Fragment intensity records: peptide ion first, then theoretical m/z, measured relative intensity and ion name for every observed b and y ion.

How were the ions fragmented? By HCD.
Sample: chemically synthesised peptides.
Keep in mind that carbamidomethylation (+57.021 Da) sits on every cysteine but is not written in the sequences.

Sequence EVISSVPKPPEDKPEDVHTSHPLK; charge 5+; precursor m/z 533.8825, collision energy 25
[
mass=147.113, height=43 y1+
mass=228.134, height=8 y6+++
mass=229.118, height=68 b2+
mass=306.843, height=3 y8+++
mass=341.698, height=14 y6++
mass=342.202, height=8 b3+
mass=357.250, height=47 y3+
mass=410.227, height=24 y7++
mass=420.551, height=16 y11+++
mass=459.761, height=281 y8++
mass=463.249, height=19 y12+++
mass=501.591, height=60 y13+++
mass=516.266, height=6 b5+
mass=576.957, height=31 y15+++
mass=581.341, height=15 y5+
mass=581.796, height=999 y10++
mass=609.307, height=265 y16+++
mass=630.323, height=94 y11++
mass=652.006, height=21 y17+++
mass=682.388, height=42 y6+
mass=684.357, height=334 y18+++
mass=694.370, height=23 y12++
mass=717.380, height=53 y19+++
mass=746.390, height=82 y20+++
mass=751.884, height=11 y13++
mass=775.401, height=89 y21+++
mass=864.931, height=9 y15++
mass=913.458, height=85 y16++
mass=1026.031, height=8 y18++
]

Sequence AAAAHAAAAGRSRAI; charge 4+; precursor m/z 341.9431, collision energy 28
[
mass=132.102, height=7 y1+
mass=143.081, height=196 b2+
mass=211.611, height=7 b5++
mass=214.119, height=22 b3+
mass=360.872, height=780 y11+++
mass=365.720, height=17 y7++
mass=384.551, height=261 y12+++
mass=401.238, height=76 y8++
mass=408.230, height=245 y13+++
mass=422.215, height=22 b5+
mass=431.909, height=229 y14+++
mass=436.757, height=300 y9++
mass=446.272, height=24 y4+
mass=472.275, height=999 y10++
mass=493.252, height=17 b6+
mass=540.805, height=375 y11++
mass=576.323, height=248 y12++
mass=611.842, height=48 y13++
]

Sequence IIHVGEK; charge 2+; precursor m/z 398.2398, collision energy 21
[
mass=147.113, height=52 y1+
mass=227.175, height=204 b2+
mass=276.155, height=10 y2+
mass=285.156, height=463 y5++
mass=333.177, height=96 y3+
mass=341.698, height=189 y6++
mass=364.234, height=109 b3+
mass=432.245, height=144 y4+
mass=463.303, height=31 b4+
mass=520.324, height=11 b5+
mass=569.304, height=999 y5+
mass=649.367, height=62 b6+
mass=682.388, height=213 y6+
]

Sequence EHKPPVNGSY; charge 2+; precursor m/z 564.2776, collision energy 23
[
mass=182.081, height=132 y1+
mass=267.109, height=537 b2+
mass=269.113, height=95 y2+
mass=326.135, height=67 y3+
mass=395.204, height=400 b3+
mass=401.714, height=48 b7++
mass=430.225, height=59 b8++
mass=440.178, height=99 y4+
mass=473.741, height=384 b9++
mass=499.756, height=196 y9++
mass=539.246, height=15 y5+
mass=636.299, height=33 y6+
mass=688.378, height=97 b6+
mass=733.352, height=999 y7+
mass=802.421, height=61 b7+
mass=859.442, height=35 b8+
mass=861.446, height=571 y8+
mass=946.474, height=42 b9+
]

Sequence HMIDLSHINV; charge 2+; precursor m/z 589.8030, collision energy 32
[
mass=118.086, height=27 y1+
mass=232.129, height=177 y2+
mass=269.107, height=721 b2+
mass=345.213, height=45 y3+
mass=382.191, height=98 b3+
mass=417.700, height=999 b7++
mass=474.242, height=165 b8++
mass=482.272, height=130 y4+
mass=497.218, height=183 b4+
mass=531.263, height=286 b9++
mass=569.304, height=64 y5+
mass=610.302, height=152 b5+
mass=682.388, height=40 y6+
mass=697.334, height=719 b6+
mass=797.415, height=70 y7+
mass=834.393, height=247 b7+
mass=910.499, height=201 y8+
mass=947.477, height=41 b8+
mass=1041.540, height=123 y9+
]

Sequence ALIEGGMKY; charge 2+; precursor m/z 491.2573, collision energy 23
[
mass=182.081, height=296 y1+
mass=185.128, height=515 b2+
mass=298.213, height=194 b3+
mass=310.176, height=68 y2+
mass=399.197, height=511 y7++
mass=400.720, height=56 b8++
mass=427.255, height=103 b4+
mass=441.217, height=12 y3+
mass=455.739, height=48 y8++
mass=484.277, height=14 b5+
mass=498.238, height=59 y4+
mass=555.260, height=424 y5+
mass=672.339, height=100 b7+
mass=684.302, height=711 y6+
mass=797.386, height=999 y7+
mass=800.433, height=223 b8+
mass=910.470, height=33 y8+
]

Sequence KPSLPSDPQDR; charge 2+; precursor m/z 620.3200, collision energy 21
[
mass=175.119, height=106 y1+
mass=226.155, height=210 b2+
mass=313.187, height=10 b3+
mass=407.688, height=15 y7++
mass=426.271, height=228 b4+
mass=515.257, height=999 y4+
mass=556.273, height=317 y10++
mass=717.316, height=14 y6+
mass=725.383, height=789 b7+
mass=814.369, height=329 y7+
mass=927.453, height=28 y8+
mass=1014.485, height=169 y9+
mass=1065.521, height=77 b10+
mass=1111.538, height=97 y10+
]

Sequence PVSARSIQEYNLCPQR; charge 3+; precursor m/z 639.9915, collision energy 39
[
mass=175.119, height=819 y1+
mass=197.128, height=437 b2+
mass=200.619, height=49 y3++
mass=284.160, height=62 b3+
mass=299.669, height=43 b6++
mass=303.178, height=63 y2+
mass=356.211, height=36 b7++
mass=400.230, height=833 y3+
mass=420.240, height=143 b8++
mass=484.762, height=185 b9++
mass=511.299, height=94 b5+
mass=560.261, height=668 y4+
mass=598.331, height=127 b6+
mass=673.345, height=558 y5+
mass=711.415, height=211 b7+
mass=782.388, height=47 y12++
mass=787.388, height=687 y6+
mass=817.907, height=93 y13++
mass=839.473, height=271 b8+
mass=861.423, height=999 y14++
mass=872.428, height=62 b15++
mass=910.957, height=531 y15++
mass=950.451, height=353 y7+
mass=968.516, height=468 b9+
mass=1079.494, height=225 y8+
mass=1131.579, height=78 b10+
mass=1207.552, height=176 y9+
mass=1245.622, height=116 b11+
mass=1320.636, height=66 y10+
mass=1407.669, height=141 y11+
]